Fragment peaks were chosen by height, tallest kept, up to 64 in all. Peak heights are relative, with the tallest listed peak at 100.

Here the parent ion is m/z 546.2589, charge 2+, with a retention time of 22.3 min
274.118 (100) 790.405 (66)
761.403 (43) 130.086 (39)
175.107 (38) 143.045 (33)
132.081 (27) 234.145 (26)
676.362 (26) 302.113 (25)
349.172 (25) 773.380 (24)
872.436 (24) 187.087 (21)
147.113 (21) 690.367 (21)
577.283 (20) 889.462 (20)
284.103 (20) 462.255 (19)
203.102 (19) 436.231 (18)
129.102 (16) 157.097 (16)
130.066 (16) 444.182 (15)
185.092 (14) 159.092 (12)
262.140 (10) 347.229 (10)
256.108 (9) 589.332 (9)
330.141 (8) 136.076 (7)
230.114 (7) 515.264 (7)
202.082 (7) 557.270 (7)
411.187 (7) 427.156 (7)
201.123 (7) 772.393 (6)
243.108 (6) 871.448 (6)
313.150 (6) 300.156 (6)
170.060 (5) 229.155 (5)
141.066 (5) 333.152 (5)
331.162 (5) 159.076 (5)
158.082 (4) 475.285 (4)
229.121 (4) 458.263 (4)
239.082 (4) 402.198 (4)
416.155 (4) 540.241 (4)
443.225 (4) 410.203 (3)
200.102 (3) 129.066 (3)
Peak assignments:
y1+ 147.113
y2+ 234.145
y3+ 347.229
y4+ 475.285
y5+ 589.332
y6+ 676.362
y7+ 790.405
b2+ 302.113
b3+ 416.155
y1-H2O+ 129.102
y1-NH3+ 130.086
y4-NH3+ 458.263
y7-H2O+ 772.393
y7-NH3+ 773.380
b2-H2O+ 284.103
a2+ 274.118
internal IS 201.123
internal NS 202.082
internal NQ 243.108
internal SNQ 330.141
internal SNQI 443.225
internal NSNQ 444.182
Imm-W 159.092
Potential peptides:
1) DWNSNQISK [very strong]
Modified residues: none
Calculated mass: 1090.5043 Da
Precursor error: -1.0 ppm
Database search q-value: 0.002
Source protein: Chymotrypsin-like elastase family member 2A (CELA2A, P08217)
Taxon: Homo sapiens
Measured neutral mass: 1090.503 Da
Residues whose order the peaks leave open: D1-W2

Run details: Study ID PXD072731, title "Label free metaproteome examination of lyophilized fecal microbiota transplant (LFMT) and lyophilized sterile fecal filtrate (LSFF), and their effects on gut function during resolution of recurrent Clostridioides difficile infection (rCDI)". organism=Homo sapiens. Metaproteomics of stool from recurrent Clostridioides difficile infection patients treated with lyophilized fecal microbiota transplant (LFMT) or lyophilized sterile fecal filtrate (LSFF), at baseline and 24 weeks after treatment. The investigational products themselves were also compared, split into soluble and insoluble fractions. The runs here appear to be the investigational product fractions. Proteolysis was carried out with trypsin. Data were collected with HCD fragmentation on Orbitrap Exploris 480.